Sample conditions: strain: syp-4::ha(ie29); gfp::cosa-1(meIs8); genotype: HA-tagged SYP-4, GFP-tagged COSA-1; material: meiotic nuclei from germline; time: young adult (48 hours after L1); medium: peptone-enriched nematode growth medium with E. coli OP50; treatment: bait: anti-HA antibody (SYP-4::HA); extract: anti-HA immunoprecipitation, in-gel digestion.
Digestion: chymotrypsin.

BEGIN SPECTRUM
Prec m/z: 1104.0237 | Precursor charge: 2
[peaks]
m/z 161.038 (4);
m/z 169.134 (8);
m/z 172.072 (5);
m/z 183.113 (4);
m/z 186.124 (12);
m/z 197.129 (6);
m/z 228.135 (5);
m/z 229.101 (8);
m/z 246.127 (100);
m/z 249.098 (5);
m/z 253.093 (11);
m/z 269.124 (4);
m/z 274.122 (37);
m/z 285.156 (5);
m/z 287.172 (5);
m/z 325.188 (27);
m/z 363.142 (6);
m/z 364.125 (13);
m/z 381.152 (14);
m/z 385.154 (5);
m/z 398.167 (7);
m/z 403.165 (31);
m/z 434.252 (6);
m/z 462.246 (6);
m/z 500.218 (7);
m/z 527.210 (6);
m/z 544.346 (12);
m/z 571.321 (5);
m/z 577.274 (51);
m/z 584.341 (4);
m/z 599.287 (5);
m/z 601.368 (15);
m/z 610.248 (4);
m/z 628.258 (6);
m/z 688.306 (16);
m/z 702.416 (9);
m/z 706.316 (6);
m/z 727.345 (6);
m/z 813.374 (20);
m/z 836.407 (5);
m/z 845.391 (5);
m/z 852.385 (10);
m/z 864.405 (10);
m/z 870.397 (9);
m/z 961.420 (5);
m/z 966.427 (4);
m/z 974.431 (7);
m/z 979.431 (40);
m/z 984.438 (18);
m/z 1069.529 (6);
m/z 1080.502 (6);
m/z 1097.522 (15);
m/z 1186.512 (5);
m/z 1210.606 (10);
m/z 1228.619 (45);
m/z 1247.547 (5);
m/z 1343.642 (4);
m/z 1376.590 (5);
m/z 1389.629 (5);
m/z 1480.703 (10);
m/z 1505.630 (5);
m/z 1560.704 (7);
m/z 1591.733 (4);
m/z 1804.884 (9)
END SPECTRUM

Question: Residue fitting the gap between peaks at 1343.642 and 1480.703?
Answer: gap=137.061; residue=histidine (H); residue mass=137.059

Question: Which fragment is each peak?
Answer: y5 (544.35) | y6 +G (601.37) | y7 +T (702.42) | y12 (1228.62) | y13 +D (1343.64) | y14 +H (1480.70) | y17 +PVQ (1804.88) | b2 +C[Carbamidomethyl]I (274.12) | b3 +E (403.17) | b4 +P (500.22) | b5 +V (599.29) | b6 +Q (727.35) | b7 +H (864.41) | b8 +D (979.43) | b11 +PGN (1247.55) | b12 +E (1376.59) | b13 +E (1505.63) | y6-NH3 (584.34) | y12-H2O (1210.61) | y15-NH3 (1591.73) | b3-H2O (385.15) | b8-H2O (961.42) | a2 (246.13) | a7 (836.41) | internal-PV-CO (169.13) | internal-GN (172.07) | internal-GK (186.12) | internal-PV (197.13) | internal-VQ (228.14) | internal-HD (253.09) | internal-PGN (269.12) | internal-GNL (285.16) | internal-TGK (287.17) | internal-PVQ (325.19) | internal-QHD (381.15) | internal-PGNE (398.17) | internal-PVQH (462.25) | internal-PGNEE (527.21) | internal-PVQHD (577.27) | internal-PGNEET (628.26)

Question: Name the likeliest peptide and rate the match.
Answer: C[Carbamidomethyl]IEPVQHDPGNEETGKGNLL 0.99